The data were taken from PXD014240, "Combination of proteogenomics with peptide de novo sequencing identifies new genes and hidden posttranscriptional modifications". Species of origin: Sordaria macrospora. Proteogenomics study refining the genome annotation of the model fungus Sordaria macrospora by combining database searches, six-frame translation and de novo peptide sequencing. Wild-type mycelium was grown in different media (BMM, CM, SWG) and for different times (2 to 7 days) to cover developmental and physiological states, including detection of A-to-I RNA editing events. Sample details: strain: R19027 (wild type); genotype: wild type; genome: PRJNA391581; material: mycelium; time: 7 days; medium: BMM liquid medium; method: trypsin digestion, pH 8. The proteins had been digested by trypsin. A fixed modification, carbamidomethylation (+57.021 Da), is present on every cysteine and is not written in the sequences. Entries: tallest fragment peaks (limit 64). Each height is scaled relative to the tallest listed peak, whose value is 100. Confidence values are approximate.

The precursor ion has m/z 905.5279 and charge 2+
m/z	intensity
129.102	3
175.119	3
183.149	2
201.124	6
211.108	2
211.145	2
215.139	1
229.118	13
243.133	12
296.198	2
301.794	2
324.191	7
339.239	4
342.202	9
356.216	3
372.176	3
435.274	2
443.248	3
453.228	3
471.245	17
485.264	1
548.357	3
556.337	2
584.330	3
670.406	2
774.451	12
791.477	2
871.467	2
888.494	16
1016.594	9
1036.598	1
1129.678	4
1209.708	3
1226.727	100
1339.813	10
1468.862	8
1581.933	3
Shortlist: {"EVIELPLKNPELFLR": "firm"}
Mods: none; Molecular formula: C85H140N20O23; Intensity explained: 96%; Cleavages seen: 11 of 14; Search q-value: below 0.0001; Protein: AAA+ ATPase domain-containing protein (SMACR_00315, A0A8S9A1C7); Position in protein: 148-162; Order not shown by the fragments: E1-V2, P10-E11, F13-L14
What each peak is:
y10 1226.727
b4 471.245
y7 888.494
b2 229.118
y6 774.451
int(IE) 243.133
y11 1339.813
y8 1016.594
b3 342.202
y12 1468.862
b3-H2O 324.191
a2 201.124
y9 1129.678
int(PLK) 339.239
y4 548.357
b4-H2O 453.228
y1 175.119
b5 584.330
a4 443.248
y10-NH3 1209.708
int(IEL) 356.216
y13 1581.933
y11^2 670.406
y3 435.274
y13^2 791.477
y7-NH3 871.467
b2-H2O 211.108
y9-H2O^2 556.337
int(LP-CO) 183.149
int(LP) 211.145
int(IE-CO) 215.139
b9 1036.598